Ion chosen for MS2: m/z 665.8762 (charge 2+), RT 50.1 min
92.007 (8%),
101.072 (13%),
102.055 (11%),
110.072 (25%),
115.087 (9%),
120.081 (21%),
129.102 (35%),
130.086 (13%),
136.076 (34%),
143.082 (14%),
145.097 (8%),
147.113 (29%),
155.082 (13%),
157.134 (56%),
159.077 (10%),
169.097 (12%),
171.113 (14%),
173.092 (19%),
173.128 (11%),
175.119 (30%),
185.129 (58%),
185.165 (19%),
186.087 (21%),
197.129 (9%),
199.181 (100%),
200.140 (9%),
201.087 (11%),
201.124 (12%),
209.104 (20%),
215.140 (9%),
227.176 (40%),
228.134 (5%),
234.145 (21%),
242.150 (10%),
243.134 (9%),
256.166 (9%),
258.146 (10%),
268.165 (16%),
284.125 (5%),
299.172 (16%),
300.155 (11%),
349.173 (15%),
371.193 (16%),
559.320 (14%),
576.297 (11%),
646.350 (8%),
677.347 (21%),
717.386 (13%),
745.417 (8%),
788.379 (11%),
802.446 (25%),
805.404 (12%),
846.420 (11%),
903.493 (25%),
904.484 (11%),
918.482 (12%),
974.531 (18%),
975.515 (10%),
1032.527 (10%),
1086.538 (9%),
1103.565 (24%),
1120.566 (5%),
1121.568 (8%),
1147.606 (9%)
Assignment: ALTAATGSVAELAR, probability 0.90
Modified residues: none
Elemental formula: C56H99N17O20
Precursor error: +9.5 ppm
Explained intensity: 25%
Bonds covered: 7 of 13
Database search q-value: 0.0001
Taxon: Phaeocystis antarctica
Order taken from the database: A1-L2, T3-A4, S8-V9, A10-A13
Peak annotations:
b(2) 185.129
a(2) 157.134
y(1) 175.119
y(9) 903.493
y(8) 802.446
y(10) 974.531
b(3)-H2O 268.165
y(5) 559.320
internal VAE 300.155
immonium E 102.055
internal SVA 258.146
y(7) 745.417
Probable second peptide in the scan: LIANLQTNIDSK (2+), giving y(1) 147.113, b(2) 227.176, y(2) 234.145, y(3) 349.173, y(5) 576.297, y(6) 677.347, y(7) 805.404, y(9) 1032.527, y(10) 1103.565

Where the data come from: Taxonomy: Phaeocystis antarctica. The digestion used trypsin. Instrument | Q Exactive.